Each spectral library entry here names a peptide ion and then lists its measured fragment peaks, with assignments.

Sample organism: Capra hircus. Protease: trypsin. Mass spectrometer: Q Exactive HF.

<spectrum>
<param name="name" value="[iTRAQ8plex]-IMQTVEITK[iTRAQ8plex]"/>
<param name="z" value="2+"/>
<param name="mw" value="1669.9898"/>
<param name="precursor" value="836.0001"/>
<mz_values>101.0711 102.0548 103.0876 110.0714 136.0756 139.0868 141.0930 141.1042 143.1062 145.1005 147.1089 149.1166 159.1042 163.1115 165.1182 171.1888 201.1236 201.1820 203.1836 205.1905 215.1386 219.1928 221.1947 223.2021 227.4191 260.1063 304.2267 305.2086 323.2197 332.1726 334.1788 361.1517 390.2964 418.2920 442.2161 451.3144 521.3409 549.3334 552.3608 566.3624 649.3999 665.4435 677.3932 734.4219 740.1689 760.4321 778.4429 794.4843 859.4952 877.5107 949.4825 994.6049 1006.5558 1253.6996 1366.7805 1647.9156</mz_values>
<intensity_values>50 61 51 217 55 128 174 101 71 325 411 147 118 101 59 77 58 551 433 219 56 308 211 104 93 84 144 389 79 62 74 46 207 999 57 286 98 346 267 49 58 133 305 65 47 144 248 157 91 191 51 68 310 96 159 54</intensity_values>
<annotation>"Q immonium" "E immonium" "" "" "" "" "" "" "" "" "" "" "" "" "" "" "internal TV" "" "" "" "internal IT" "" "" "" "" "internal MQ" "" "whole tag" "" "" "" "internal MQT" "a1" "b1" "" "y1" "a2" "b2" "y2" "" "a3" "y3" "b3" "" "" "b4-18" "b4" "y4" "b5-18" "b5" "" "y6" "b6" "y8" "" ""</annotation>
</spectrum>
Estimated probability: 99%